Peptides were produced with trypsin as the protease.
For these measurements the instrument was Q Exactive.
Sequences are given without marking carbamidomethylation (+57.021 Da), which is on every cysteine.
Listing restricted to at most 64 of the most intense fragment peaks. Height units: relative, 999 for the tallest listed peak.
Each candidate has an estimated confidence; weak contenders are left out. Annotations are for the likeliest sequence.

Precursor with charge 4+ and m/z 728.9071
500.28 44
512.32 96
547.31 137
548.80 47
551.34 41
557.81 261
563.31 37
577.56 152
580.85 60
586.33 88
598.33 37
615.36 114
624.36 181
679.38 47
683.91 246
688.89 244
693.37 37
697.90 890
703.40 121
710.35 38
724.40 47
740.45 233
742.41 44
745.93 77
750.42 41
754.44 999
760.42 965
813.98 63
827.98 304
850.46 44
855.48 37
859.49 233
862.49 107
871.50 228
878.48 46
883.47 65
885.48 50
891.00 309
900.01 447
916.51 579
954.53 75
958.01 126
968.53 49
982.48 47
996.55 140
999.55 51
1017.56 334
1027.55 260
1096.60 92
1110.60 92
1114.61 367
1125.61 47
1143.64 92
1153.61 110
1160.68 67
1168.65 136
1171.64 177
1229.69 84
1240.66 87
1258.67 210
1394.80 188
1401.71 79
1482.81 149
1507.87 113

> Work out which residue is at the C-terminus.
Lysine, written K.

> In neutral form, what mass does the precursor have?
Mass (neutral) 2911.599 Da, computed as (m/z − 1.00728) × 4.

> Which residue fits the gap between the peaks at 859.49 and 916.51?
Taking the difference yields 57.02, in agreement with glycine (G), residue mass 57.02.

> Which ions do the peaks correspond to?
547.31: y5, 703.40: y6 +K[+27.9949], 760.42: y7 +G, 859.49: y8 +V, 916.51: y9 +G, 1017.56: y10 +T, 1114.61: y11 +P, 557.81: y11(2+), 1171.64: y12 +G, 586.33: y12(2+), 1258.67: y13 +S, 512.32: b5, 1160.68: b11, 580.85: b11(2+), 624.36: b12(2+) +S, 1394.80: b13 +F, 697.90: b13(2+), 1507.87: b14 +I, 754.44: b14(2+), 827.98: b15(2+) +F, 871.50: b16(2+) +S, 900.01: b17(2+) +G, 1027.55: b20(2+) +PTG, 742.41: y7-H2O, 999.55: y10-H2O, 500.28: y10-H2O(2+), 1096.60: y11-H2O, 548.80: y11-H2O(2+), 1153.61: y12-H2O, 1240.66: y13-H2O, 862.49: b8-NH3, 1229.69: b12-H2O, 615.36: b12-H2O(2+), 688.89: b13-H2O(2+), 745.93: b14-NH3(2+), 891.00: b17-H2O(2+), 724.40: prec-H2O(4+)

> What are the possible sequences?
VGLKNPNRPIASFIFSGPTGVGK[+27.9949]SELAK (prob. 0.90)

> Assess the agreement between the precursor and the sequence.
+2.5 ppm, based on a calculated m/z of 728.9053.

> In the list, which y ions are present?
y5, y6, y7, y8, y9, y10, y11, y12 and y13.

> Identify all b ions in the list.
b5, b11, b12, b13, b14, b15, b16, b17 and b20.

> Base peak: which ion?
The ion b14(2+) accounts for m/z 754.44: the first 14 residues (VGLKNPNRPIASFI), charge 2+.